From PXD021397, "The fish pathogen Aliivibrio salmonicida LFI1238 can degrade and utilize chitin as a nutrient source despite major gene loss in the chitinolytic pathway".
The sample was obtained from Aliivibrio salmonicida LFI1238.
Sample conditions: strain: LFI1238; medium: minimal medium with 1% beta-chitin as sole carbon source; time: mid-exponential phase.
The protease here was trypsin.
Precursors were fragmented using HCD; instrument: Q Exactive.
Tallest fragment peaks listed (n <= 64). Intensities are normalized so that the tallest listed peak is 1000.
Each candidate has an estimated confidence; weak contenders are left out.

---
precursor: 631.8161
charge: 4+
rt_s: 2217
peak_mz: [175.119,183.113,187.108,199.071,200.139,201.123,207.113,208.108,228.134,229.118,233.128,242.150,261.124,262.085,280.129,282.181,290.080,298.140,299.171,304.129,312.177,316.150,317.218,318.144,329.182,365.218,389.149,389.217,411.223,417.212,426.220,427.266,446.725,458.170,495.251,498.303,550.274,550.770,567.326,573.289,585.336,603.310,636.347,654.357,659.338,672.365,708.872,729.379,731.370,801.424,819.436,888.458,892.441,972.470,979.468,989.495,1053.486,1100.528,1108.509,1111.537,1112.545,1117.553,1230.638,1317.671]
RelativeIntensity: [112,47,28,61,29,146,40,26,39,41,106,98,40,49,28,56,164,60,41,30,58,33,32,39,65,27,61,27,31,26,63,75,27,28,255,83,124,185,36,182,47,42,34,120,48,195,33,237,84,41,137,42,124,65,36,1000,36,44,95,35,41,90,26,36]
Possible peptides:
* KANLASSFC[Carbamidomethyl]EVSLQPYGVFNHR (prob. 99%)
Molecular formula: C112H170N32O33S; Share of listed intensity explained: 85%; Bond coverage: 18 of 21; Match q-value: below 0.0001; Observed mass: 2523.235 Da
Peak annotations: {"y1": 175.119, "b2-NH3": 183.113, "internal VS": 187.108, "b2": 200.139, "internal SL": 201.123, "internal NL": 228.134, "internal EV": 229.118, "internal PY-CO": 233.128, "internal LQ": 242.150, "internal PY": 261.124, "internal C[Carbamidomethyl]E-CO": 262.085, "internal C[Carbamidomethyl]E": 290.080, "internal EVS-H2O": 298.140, "internal ANL": 299.171, "y2": 312.177, "internal EVS": 316.150, "internal PYG": 318.144, "internal SLQ": 329.182, "internal C[Carbamidomethyl]EV": 389.149, "internal PYGV": 417.212, "y3": 426.220, "b4": 427.266, "y7^2+": 446.725, "y8^2+": 495.251, "b5": 498.303, "y9-NH3^2+": 550.770, "b6-H2O": 567.326, "y4": 573.289, "b6": 585.336, "b7-H2O": 654.357, "y11^2+": 659.338, "b7": 672.365, "y12^2+": 708.872, "y6": 729.379, "b8-H2O": 801.424, "b8": 819.436, "y7": 892.441, "y8-NH3": 972.470, "b9": 979.468, "y8": 989.495, "y9-NH3": 1100.528, "b10": 1108.509, "y9": 1117.553, "y10": 1230.638, "y11": 1317.671}